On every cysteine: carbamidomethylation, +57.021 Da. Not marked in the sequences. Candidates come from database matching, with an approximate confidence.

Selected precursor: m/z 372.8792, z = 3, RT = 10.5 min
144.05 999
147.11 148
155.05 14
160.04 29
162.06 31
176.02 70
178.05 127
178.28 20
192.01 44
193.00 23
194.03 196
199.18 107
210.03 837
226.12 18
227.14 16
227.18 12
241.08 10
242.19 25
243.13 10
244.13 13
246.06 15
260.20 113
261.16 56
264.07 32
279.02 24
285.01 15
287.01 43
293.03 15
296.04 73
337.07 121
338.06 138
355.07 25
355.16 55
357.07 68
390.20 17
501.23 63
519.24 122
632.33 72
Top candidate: KRQAEIENK as its M+1 isotope
Match confidence: 20%
Not ruled out: (carb)-LRATGGNRTK (15%)
Another sequence also explains some of the peaks.
Identified fragments for the leading candidate: 147.11 [y1], 244.13 [y2-NH3], 261.16 [y2], 390.20 [y3], 632.33 [y5]

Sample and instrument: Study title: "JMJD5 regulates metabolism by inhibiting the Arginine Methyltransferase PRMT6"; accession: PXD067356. The study's record names Homo sapiens and Mus musculus. Digested with trypsin. Instrument = Orbitrap Fusion Lumos; fragmentation = HCD.